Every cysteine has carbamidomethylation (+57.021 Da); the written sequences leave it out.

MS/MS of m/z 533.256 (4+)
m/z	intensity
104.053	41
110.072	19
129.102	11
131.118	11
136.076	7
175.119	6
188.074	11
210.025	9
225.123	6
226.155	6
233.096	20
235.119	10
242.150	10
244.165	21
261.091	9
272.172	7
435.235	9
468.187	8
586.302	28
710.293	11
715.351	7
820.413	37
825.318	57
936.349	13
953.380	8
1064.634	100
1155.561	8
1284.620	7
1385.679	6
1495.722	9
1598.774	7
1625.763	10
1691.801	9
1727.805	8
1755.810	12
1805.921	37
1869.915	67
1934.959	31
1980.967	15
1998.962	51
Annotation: 1869.915 is y16; 1998.962 is y17; 104.053 is imm(M); 820.413 is y7; 1805.921 is y16-CH4SO; 1934.959 is y17-CH4SO; 586.302 is y5; 244.165 is y2; 233.096 is a2; 110.072 is imm(H); 1980.967 is y17-H2O; 1755.810 is b15; 129.102 is y1-H2O; 235.119 is internal HP; 1495.722 is y13-NH3; 1691.801 is b15-CH4SO; 261.091 is b2; 1727.805 is a15; 226.155 is y2-H2O
Best match: MESNRPLM(ox)PTHPHPNMPK, probability 0.85 or none of these, probability 0.15
Chemical formula: C90H144N28O26S3
Explained intensity: 58%
Backbone bonds with an ion: 6 of 17
Protein match: Hemerythrin hhe cation binding subfamily protein (ACA1_272250, L8HFD2)
Taxon: Acanthamoeba castellanii
Likely also present: LQDCDYPR, 2+, precursor 533.74. Ions: 175.119 is y1; 242.150 is b2; 272.172 is y2; 435.235 is y3; 710.293 is y5; 825.318 is y6; 953.380 is y7

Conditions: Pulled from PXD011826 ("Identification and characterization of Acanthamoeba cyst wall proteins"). The sample material stems from Acanthamoeba castellanii str. Neff. Conditions of this sample: strain: Neff; material: purified mature cyst walls. The digest was prepared with trypsin.